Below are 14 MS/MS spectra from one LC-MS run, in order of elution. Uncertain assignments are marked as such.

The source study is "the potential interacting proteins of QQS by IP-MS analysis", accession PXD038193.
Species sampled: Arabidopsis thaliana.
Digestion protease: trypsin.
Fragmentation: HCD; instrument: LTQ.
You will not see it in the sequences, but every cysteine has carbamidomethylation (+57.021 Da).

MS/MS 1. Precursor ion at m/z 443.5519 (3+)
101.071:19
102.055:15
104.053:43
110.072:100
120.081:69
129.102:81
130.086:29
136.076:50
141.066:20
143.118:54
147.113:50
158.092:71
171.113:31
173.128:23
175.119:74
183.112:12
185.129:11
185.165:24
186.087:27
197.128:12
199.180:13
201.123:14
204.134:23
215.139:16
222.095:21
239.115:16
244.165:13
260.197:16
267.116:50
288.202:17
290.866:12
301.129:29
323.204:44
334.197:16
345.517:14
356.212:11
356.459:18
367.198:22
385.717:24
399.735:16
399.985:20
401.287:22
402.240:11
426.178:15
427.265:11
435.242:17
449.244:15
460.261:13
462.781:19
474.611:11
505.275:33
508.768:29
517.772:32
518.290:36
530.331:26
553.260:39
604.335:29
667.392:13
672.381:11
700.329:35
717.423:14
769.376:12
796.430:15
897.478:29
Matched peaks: 175.119 (y1 +R); 288.202 (y2 +L); 401.287 (y3 +L); 530.331 (y4 +E); 667.392 (y5 +H); 334.197 (y5(2+)); 796.430 (y6 +E); 897.478 (y7 +T); 449.244 (y7(2+)); 517.772 (y8(2+) +H); 345.517 (y8(3+)); 267.116 (b4(2+)); 158.092 (y1-17); 508.768 (y8-18(2+)); 102.055 (E immonium); 104.053 (M immonium); 110.072 (H immonium); 136.076 (Y immonium)
ID: MYHTEHELLR
Conf.: confident
Formula: C58H89N17O17S; Calculated monoisotopic mass: 1327.6343 Da; Residues the ladder does not order: M1-Y2

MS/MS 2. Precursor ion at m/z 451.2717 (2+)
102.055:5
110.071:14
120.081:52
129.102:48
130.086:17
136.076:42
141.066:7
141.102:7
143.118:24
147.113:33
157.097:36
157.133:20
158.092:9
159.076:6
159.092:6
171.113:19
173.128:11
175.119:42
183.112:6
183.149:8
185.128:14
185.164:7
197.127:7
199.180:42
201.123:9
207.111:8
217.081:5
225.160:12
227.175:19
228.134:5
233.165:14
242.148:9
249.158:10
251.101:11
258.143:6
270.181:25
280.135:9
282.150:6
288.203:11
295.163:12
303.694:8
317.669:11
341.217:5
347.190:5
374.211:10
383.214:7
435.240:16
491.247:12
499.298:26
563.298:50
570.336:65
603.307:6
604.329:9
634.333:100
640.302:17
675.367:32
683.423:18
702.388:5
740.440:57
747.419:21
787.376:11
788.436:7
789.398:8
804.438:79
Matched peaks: 147.113 (y1 +K); 347.190 (y3 +AE); 491.247 (y5 +GS); 604.329 (y6 +I); 675.367 (y7 +A); 227.175 (b2 +IL); 129.102 (y1-18); 130.086 (y1-17); 258.143 (y2-18); 199.180 (a2); 102.055 (E immonium)
ID: ILAIGSAEK
Conf.: probable
Formula: C40H72N10O13; Calculated monoisotopic mass: 900.5280 Da; Residues the ladder does not order: G5-S6, A7-E8

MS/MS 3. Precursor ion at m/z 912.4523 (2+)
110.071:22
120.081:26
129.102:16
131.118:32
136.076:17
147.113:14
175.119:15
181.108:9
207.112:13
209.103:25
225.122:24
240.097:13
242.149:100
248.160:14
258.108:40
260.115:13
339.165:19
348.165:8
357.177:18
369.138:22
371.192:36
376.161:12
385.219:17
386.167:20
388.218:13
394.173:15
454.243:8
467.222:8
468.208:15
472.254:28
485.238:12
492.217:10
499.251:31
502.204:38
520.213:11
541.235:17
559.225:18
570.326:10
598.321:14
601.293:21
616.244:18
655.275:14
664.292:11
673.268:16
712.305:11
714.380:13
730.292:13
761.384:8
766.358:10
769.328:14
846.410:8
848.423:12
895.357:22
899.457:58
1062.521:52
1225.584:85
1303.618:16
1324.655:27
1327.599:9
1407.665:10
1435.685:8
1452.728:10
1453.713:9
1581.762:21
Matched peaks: 147.113 (y1 +K); 248.160 (y2 +T); 385.219 (y3 +H); 472.254 (y4 +S); 601.293 (y5 +E); 714.380 (y6 +I); 899.457 (y8 +GQ); 1062.521 (y9 +Y); 1225.584 (y10 +Y); 1324.655 (y11 +V); 1581.762 (y13 +EQ); 242.149 (b2 +IQ); 371.192 (b3 +E); 499.251 (b4 +Q); 598.321 (b5 +V); 761.384 (b6 +Y); 129.102 (y1-18); 454.243 (y4-18); 1435.685 (y12-17); 846.410 (y14-18(2+)); 225.122 (b2-17); 570.326 (a5); 240.097 (internal QE-18); 258.108 (internal QE); 339.165 (internal EQV-18); 357.177 (internal EQV); 386.167 (internal QEQ); 467.222 (internal IESH); 485.238 (internal QEQV); 110.071 (H immonium); 136.076 (Y immonium)
ID: IQEQVYYGQIESHTK as its M+1 isotope
Conf.: confident
Formula: C81H123N21O27; Calculated monoisotopic mass: 1821.8897 Da; Residues the ladder does not order: I1-Q2, G8-Q9

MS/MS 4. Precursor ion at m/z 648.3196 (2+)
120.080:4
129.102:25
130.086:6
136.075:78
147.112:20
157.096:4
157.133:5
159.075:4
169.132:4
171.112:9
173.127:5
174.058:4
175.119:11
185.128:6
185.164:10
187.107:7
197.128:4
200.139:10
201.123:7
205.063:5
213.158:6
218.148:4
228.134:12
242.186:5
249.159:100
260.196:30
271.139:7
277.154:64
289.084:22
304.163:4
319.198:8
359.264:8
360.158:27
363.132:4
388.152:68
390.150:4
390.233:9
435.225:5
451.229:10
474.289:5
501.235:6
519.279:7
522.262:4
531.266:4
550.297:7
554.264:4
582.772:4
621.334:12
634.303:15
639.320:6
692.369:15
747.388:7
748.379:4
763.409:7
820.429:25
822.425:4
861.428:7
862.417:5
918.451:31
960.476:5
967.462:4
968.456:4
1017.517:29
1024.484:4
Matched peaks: 175.119 (y1 +R); 304.163 (y2 +E); 451.229 (y3 +F); 550.297 (y4 +V); 621.334 (y5 +A); 692.369 (y6 +A); 763.409 (y7 +A); 820.429 (y8 +G); 967.462 (y9 +M(+15.99)); 1024.484 (y10 +G); 171.112 (b2 +IG); 554.264 (y11-18(2+)); 582.772 (y12-18(2+)); 639.320 (parent-18(2+)); 120.080 (F immonium)
ID: IGTGM(+15.99)GAAAVFER
Conf.: probable
Formula: C55H90N16O18S; Calculated monoisotopic mass: 1294.6340 Da; Residues the ladder does not order: I1-G2

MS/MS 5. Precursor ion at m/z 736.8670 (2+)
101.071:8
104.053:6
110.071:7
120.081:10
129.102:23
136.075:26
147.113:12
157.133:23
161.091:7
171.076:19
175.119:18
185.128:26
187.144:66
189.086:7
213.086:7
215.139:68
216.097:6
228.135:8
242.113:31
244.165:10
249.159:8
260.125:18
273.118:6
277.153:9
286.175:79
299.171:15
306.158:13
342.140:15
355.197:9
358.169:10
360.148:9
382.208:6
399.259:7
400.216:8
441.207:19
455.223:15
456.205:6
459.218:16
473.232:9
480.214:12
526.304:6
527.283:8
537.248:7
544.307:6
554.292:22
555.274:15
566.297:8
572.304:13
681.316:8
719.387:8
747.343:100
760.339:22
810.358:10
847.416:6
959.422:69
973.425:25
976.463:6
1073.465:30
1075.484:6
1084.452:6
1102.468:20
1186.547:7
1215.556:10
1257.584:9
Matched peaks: 175.119 (y1 +R); 306.158 (y2 +M); 747.343 (y6); 959.422 (y8 +PD); 480.214 (y8(2+)); 1073.465 (y9 +N); 1186.547 (y10 +L); 1257.584 (y11 +A); 215.139 (b2 +TI); 286.175 (b3 +A); 399.259 (b4 +L); 187.144 (a2); 157.133 (internal IA-28); 185.128 (internal IA); 213.086 (internal PD); 216.097 (internal NT); 228.135 (internal LN); 299.171 (internal ALN); 104.053 (M immonium)
ID: TIALNPDPNTEMR as its M+1 isotope
Conf.: confident
Formula: C61H102N18O22S; Calculated monoisotopic mass: 1470.7137 Da; Residues the ladder does not order: T1-I2, P6-D7, P8-E11

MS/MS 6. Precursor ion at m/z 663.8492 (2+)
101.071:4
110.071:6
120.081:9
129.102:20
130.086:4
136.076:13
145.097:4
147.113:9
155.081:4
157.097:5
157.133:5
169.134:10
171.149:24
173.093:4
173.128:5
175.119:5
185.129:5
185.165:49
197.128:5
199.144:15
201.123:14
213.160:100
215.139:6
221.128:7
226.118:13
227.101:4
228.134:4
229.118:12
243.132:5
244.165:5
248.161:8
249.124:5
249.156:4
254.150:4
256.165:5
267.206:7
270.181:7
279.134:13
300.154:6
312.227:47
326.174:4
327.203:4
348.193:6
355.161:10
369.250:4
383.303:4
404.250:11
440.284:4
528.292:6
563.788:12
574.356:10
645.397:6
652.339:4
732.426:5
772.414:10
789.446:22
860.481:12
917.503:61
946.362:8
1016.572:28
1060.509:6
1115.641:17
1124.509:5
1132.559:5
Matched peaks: 147.113 (y1 +K); 528.292 (y4 +PHF); 772.414 (y6 +PF); 563.788 (y9(2+) +PQE); 201.123 (b2 +LS); 129.102 (y1-18); 130.086 (y1-17); 173.128 (a2); 270.181 (a3); 101.071 (Q immonium); 110.071 (H immonium); 120.081 (F immonium)
ID: LSPQEPFPHFK
Conf.: possible

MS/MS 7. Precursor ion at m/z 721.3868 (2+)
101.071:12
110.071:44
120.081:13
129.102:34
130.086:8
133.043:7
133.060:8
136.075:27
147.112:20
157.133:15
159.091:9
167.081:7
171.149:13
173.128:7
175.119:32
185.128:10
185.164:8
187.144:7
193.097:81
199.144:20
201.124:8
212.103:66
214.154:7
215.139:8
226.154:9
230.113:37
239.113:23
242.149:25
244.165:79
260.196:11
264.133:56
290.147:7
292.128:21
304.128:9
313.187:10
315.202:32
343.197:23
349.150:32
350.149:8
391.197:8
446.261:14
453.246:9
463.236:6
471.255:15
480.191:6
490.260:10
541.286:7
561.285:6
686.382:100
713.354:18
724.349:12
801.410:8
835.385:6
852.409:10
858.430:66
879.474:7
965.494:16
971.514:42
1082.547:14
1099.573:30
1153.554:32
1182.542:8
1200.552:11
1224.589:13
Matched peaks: 175.119 (y1 +R); 290.147 (y2 +D); 490.260 (y4 +SI); 686.382 (y6 +PV); 801.410 (y7 +D); 858.430 (y8 +G); 971.514 (y9 +I); 1099.573 (y10 +Q); 230.113 (b3 +ASA); 343.197 (b4 +I); 471.255 (b5 +Q); 1082.547 (y10-17); 541.286 (y10-18(2+)); 212.103 (b3-18); 453.246 (b5-18); 315.202 (a4); 313.187 (internal AIQ); 101.071 (Q immonium)
ID: ASAIQIGDPVSIDR
Conf.: confident
Formula: C61H104N18O22; Calculated monoisotopic mass: 1440.7573 Da; Residues the ladder does not order: A1-A3, P9-V10, S11-I12

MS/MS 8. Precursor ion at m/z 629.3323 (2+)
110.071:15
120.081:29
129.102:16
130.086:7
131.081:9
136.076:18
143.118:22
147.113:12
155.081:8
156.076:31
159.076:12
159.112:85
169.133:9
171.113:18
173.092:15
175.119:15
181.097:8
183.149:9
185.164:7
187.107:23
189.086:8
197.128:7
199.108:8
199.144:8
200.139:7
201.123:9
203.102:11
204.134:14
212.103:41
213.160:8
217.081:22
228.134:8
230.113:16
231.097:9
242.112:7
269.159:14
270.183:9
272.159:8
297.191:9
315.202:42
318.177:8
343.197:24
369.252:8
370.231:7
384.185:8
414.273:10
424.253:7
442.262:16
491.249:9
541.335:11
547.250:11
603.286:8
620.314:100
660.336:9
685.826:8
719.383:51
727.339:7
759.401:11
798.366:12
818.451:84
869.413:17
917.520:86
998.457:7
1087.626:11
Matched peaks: 156.076 (y1 +H); 269.159 (y2 +I); 384.185 (y3 +D); 547.250 (y4 +Y); 660.336 (y5 +I); 759.401 (y6 +V); 212.103 (b3 +GGP); 491.249 (internal VIYD); 110.071 (H immonium); 136.076 (Y immonium)
ID: GGPTSVVIYDIH
Conf.: likely

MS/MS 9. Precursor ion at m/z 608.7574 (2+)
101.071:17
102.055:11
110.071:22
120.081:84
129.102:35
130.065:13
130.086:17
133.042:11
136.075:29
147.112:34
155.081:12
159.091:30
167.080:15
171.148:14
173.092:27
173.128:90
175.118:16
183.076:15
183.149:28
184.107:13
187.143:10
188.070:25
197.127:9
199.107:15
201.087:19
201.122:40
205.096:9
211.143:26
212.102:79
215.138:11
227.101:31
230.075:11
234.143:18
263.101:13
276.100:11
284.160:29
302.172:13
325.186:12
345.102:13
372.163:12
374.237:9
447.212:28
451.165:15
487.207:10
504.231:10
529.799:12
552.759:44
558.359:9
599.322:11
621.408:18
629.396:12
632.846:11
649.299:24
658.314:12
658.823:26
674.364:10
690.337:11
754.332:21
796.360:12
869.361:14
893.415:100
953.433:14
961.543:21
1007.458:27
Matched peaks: 451.165 (y4); 754.332 (y6 +FR); 869.361 (y7 +D); 201.087 (b2 +EA); 690.337 (y6-64); 183.076 (b2-18); 102.055 (a1); 173.092 (a2); 120.081 (F immonium)
ID: EAFDFRPGM(+15.99)M
Conf.: unlikely
Not ruled out: EAFDFRPGMM(+15.99) - unlikely
The doubt is over which residue is modified.

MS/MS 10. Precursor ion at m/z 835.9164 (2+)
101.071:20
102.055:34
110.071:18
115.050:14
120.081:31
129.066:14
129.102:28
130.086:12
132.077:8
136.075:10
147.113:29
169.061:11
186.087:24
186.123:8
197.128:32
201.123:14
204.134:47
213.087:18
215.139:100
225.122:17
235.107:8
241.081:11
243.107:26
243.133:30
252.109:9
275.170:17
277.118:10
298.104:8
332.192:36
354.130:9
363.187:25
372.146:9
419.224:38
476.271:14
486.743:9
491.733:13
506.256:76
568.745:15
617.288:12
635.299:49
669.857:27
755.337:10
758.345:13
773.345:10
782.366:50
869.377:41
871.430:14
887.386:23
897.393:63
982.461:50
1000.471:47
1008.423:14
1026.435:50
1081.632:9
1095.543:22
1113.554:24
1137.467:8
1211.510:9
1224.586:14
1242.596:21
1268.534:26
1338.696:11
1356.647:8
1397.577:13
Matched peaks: 147.113 (y1 +K); 363.187 (y3 +SE); 476.271 (y4 +L); 1081.632 (y9); 1338.696 (y11 +PC); 669.857 (y11(2+)); 129.102 (y1-18); 130.086 (y1-17); 102.055 (E immonium); 110.071 (H immonium)
ID: MSNPCHIELILSEK
Conf.: likely

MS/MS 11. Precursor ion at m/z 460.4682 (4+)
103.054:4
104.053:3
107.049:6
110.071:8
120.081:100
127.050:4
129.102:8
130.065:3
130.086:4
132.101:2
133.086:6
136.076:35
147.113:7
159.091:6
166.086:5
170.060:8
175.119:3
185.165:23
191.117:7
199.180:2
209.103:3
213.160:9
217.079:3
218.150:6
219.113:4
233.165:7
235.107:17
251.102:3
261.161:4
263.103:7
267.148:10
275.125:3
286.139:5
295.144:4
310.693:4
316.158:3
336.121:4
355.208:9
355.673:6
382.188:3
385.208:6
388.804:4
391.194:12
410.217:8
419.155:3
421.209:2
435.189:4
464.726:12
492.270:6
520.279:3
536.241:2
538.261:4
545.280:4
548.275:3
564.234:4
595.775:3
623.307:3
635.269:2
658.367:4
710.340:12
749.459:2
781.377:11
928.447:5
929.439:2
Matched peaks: 147.113 (y1 +K); 218.150 (y2 +A); 355.208 (y3 +H); 492.270 (y4 +H); 623.307 (y5 +M); 710.340 (y6 +S); 355.673 (y6(2+)); 781.377 (y7 +A); 391.194 (y7(2+)); 928.447 (y8 +F); 464.726 (y8(2+)); 538.261 (y9(2+) +F); 595.775 (y10(2+) +D); 213.160 (b2 +VI); 385.208 (b4 +GD); 548.275 (b5 +Y); 129.102 (y1-18); 130.086 (y1-17); 382.188 (y7-18(2+)); 185.165 (a2); 520.279 (a5); 191.117 (internal FA-28); 209.103 (internal HA); 219.113 (internal FA); 235.107 (internal DF-28); 263.103 (internal DF); 267.148 (internal FF-28); 275.125 (internal HH); 286.139 (internal IGD); 295.144 (internal FF); 336.121 (internal GDY); 104.053 (M immonium); 110.071 (H immonium); 120.081 (F immonium); 136.076 (Y immonium)
ID: VIGDYTDFFASMHHAK
Conf.: confident
Formula: C84H119N21O24S; Calculated monoisotopic mass: 1837.8458 Da; Residues the ladder does not order: V1-I2, G3-D4

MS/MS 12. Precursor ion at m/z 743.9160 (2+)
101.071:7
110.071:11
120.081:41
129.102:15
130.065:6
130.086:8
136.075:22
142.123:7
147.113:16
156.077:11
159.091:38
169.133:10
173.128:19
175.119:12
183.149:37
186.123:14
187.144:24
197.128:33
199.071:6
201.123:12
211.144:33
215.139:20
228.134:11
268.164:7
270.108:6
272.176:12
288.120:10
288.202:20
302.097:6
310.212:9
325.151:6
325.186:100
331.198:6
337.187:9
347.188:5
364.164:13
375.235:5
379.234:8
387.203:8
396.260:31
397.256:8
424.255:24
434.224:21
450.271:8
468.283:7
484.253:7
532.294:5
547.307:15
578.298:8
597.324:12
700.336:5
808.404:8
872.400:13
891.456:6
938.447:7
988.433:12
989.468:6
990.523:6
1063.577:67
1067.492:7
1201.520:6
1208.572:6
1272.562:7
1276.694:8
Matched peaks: 147.113 (y1 +K); 1063.577 (y10); 532.294 (y10(2+)); 1276.694 (y12 +NV); 211.144 (b2 +PL); 325.186 (b3 +N); 424.255 (b4 +V); 129.102 (y1-18); 130.086 (y1-17); 183.149 (a2); 396.260 (a4); 120.081 (F immonium)
ID: PLNVPTSGNFLSIK
Conf.: possible

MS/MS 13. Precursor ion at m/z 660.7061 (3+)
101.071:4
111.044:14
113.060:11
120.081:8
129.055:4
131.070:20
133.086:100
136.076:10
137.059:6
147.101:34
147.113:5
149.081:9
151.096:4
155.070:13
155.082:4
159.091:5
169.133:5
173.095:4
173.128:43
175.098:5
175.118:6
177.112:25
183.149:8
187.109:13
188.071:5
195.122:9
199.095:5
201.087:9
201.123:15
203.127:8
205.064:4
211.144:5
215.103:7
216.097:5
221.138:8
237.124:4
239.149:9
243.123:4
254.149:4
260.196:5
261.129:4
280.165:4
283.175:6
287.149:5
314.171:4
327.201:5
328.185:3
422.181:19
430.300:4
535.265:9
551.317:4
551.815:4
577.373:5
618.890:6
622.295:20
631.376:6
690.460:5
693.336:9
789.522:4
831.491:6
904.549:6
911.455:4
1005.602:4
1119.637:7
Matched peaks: no assignments
ID: no reliable match

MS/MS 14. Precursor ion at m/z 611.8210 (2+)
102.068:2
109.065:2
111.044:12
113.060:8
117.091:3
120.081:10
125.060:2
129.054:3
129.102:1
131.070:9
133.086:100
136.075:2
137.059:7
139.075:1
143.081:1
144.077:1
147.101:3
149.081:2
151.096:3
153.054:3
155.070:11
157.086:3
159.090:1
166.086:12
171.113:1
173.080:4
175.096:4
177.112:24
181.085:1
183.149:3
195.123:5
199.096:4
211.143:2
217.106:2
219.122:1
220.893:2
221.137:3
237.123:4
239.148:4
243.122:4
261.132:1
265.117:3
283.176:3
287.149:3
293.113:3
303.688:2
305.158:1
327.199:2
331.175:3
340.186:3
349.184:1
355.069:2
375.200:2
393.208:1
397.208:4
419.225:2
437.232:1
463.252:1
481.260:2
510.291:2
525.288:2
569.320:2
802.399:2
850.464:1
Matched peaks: 166.086 (y1 +F); 237.123 (y2 +A); 293.113 (b2 +EY); 802.399 (b7); 265.117 (a2); 120.081 (F immonium); 136.075 (Y immonium)
ID: EYLPIEGLAAF
Conf.: possible